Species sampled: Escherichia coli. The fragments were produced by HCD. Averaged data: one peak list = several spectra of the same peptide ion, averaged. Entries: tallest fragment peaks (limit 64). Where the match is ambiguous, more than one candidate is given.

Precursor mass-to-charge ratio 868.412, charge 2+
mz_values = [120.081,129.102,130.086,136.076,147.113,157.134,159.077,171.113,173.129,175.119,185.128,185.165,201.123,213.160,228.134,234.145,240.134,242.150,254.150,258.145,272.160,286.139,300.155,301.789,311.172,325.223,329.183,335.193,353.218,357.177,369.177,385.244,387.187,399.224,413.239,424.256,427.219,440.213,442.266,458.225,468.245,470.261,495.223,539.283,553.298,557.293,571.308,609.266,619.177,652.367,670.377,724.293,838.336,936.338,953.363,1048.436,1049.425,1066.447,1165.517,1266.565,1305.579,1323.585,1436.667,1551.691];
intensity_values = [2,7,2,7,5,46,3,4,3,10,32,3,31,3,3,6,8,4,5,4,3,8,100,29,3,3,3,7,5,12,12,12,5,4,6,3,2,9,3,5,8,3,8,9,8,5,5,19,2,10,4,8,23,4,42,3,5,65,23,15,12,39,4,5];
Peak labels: y(1) +K 147.113; y(2) +S 234.145; y(3) +T 335.193; y(4) +C(+57.02) 495.223; y(5) +N 609.266; y(6) +D 724.293; y(7) +N 838.336; y(8) +D 953.363; y(9) +I 1066.447; y(10) +V 1165.517; y(11) +T 1266.565; y(12) +G 1323.585; y(13) +I 1436.667; y(14) +D 1551.691; b(2) +AI 185.128; b(3) +D 300.155; b(4) +I 413.239; b(5) +G 470.261; b(6) +T 571.308; b(7) +V 670.377; y(1)-H2O 129.102; y(1)-NH3 130.086; y(8)-NH3 936.338; y(9)-H2O 1048.436; y(9)-NH3 1049.425; y(12)-H2O 1305.579; b(6)-H2O 553.298; b(7)-H2O 652.367; a(2) 157.134; a(3) 272.160; a(4) 385.244; a(5) 442.266; int GT 159.077; int IG 171.113; int TV-CO 173.129; int VI-CO 185.165; int TV 201.123; int VI 213.160; int GTV-H2O 240.134; int GTV 258.145; int DIG 286.139; int DIGT 387.187; int IDIG 399.224
ID: AIDIGTVIDNDNC(+57.02)TSK
Match confidence: very high, 99%
Molecular formula: C70H118N20O29S
Share of listed intensity explained: 81%
Bonds covered: 14 of 15
Source protein: UPF0381 protein YiiS (yiiS, P32162)
Stretches of unproven order: A1-I2